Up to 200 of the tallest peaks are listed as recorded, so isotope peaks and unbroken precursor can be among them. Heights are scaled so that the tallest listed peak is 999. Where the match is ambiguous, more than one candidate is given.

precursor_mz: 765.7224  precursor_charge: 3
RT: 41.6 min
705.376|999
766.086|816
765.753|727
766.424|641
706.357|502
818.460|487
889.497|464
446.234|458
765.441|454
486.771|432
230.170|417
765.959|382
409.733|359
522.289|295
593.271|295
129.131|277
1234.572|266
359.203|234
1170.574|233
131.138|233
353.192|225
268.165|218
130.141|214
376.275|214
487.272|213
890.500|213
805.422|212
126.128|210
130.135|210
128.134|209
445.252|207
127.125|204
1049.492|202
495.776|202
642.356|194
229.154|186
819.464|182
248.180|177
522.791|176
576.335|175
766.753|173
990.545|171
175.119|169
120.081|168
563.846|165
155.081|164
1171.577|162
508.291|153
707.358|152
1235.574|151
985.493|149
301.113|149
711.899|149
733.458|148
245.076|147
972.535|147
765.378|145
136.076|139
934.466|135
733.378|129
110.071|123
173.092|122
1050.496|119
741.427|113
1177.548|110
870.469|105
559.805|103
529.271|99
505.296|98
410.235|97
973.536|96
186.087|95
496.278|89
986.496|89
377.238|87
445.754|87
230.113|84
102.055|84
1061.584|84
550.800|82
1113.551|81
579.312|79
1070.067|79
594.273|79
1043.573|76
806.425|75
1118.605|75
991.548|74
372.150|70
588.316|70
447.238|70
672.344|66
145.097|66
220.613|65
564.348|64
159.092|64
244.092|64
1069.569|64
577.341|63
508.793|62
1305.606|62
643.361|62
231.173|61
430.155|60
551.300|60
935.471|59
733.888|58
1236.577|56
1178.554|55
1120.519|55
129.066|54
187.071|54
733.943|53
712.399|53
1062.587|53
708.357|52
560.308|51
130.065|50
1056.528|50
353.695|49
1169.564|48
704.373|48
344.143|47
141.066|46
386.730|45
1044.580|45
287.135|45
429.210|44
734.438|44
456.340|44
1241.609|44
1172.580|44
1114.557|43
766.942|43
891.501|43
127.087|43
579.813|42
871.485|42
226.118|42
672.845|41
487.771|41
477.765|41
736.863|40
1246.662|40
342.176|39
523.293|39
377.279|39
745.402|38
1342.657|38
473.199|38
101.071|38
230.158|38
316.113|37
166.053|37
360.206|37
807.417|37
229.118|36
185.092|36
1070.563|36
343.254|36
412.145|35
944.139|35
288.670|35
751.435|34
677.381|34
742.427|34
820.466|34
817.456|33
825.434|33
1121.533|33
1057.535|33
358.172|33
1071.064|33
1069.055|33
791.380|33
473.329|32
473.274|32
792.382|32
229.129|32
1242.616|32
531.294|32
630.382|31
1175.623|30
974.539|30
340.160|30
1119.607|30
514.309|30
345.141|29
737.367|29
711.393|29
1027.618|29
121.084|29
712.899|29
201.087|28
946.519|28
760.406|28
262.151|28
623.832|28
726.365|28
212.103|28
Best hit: (+229.16)-FQAELATAGGADEVLM(+15.99)SPSR [very strong, 99%]
Modifications: a TMT 6/10/11-plex tag on the N-terminus and oxidation on M16; Molecular formula: C95[13C]4H160N25[15N]O34S; Theoretical neutral mass: 2294.1416 Da; Error: +1.7 ppm; Share of listed intensity explained: 55%; Bonds covered: 19 of 19; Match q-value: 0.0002
Labelled peaks: 705.38 b4 | 706.36 y6 | 818.46 b5 | 889.50 b6 | 446.23 y4 | 230.17 cleaved tag | 593.27 y5 | 129.13 tag reporter | 1234.57 y12 | 359.20 y3 | 1170.57 y12-64 | 131.14 tag reporter | 130.14 tag reporter | 890.50 b6 iso1 | 805.42 y7 | 126.13 tag reporter | 130.14 tag reporter | 128.13 tag reporter | 127.13 tag reporter | 1049.49 y9 | 642.36 y6-64 | 819.46 b5 iso1 | 576.34 b3 | 990.55 b7 | 175.12 y1 | 120.08 imm(F) | 155.08 internal AT-18 | 1171.58 y12-64 iso1 | 707.36 y6 iso1 | 1235.57 y12 iso1 | 985.49 y9-64 | 301.11 internal GGAD | 245.08 internal DE | 972.54 b7-18 | 934.47 y8 | 173.09 internal AT | 1050.50 y9 iso1 | 741.43 y7-64 | 1177.55 y11 | 870.47 y8-64 | 529.27 y5-64 | 505.30 b2 | 973.54 b7-18 iso1 | 186.09 internal AGG | 986.50 y9-64 iso1 | 377.24 b1 | 230.11 internal TAG | 102.06 imm(E) | 1061.58 b8 | 1113.55 y11-64 | 594.27 y5 iso1 | 1043.57 b8-18 | 806.43 y7 iso1 | 1118.61 b9 | 991.55 b7 iso1 | 447.24 y4 iso1 | 145.10 internal AT-28 | 244.09 internal GAD | 577.34 b3 iso1 | 1305.61 y13 | 643.36 y6-64 iso1 | 231.17 cleaved tag iso1 | 935.47 y8 iso1 | 1236.58 y12 iso2 | 1178.55 y11 iso1 | 1120.52 y10 | 129.07 internal AG | 187.07 internal AD | 1062.59 b8 iso1 | 708.36 y6 iso2 | 1056.53 y10-64 | 344.14 internal DEV | 1044.58 b8-18 iso1 | 287.14 internal TAGG | 429.21 y4-17 | 1241.61 y13-64 | 1172.58 y12-64 iso2 | 1114.56 y11-64 iso1 | 891.50 b6 iso2 | 871.49 b6-18 | 1246.66 b11 | 342.18 y3-17 | 1342.66 y14-64 | 101.07 imm(Q) | 316.11 internal ADE | 360.21 y3 iso1 | 229.12 internal EV | 185.09 internal SP | 677.38 a4 | 742.43 y7-64 iso1 | 820.47 b5 iso2 | 1057.54 y10-64 iso1 | 1242.62 y13-64 iso1 | 1175.62 b10 | 974.54 b7-18 iso2 | 1119.61 b9 iso1 | 121.08 imm(F) iso1 | 201.09 internal AE | 262.15 y2 | 212.10 internal TAG-18

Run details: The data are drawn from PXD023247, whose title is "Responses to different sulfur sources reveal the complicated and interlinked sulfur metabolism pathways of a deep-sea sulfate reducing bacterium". Derived from Oceanidesulfovibrio marinus. Recorded for this sample: run type: fraction series; strain: CS1; material: cells. The sample was digested using trypsin. Spectra were acquired by HCD fragmentation; the instrument was Q Exactive Plus.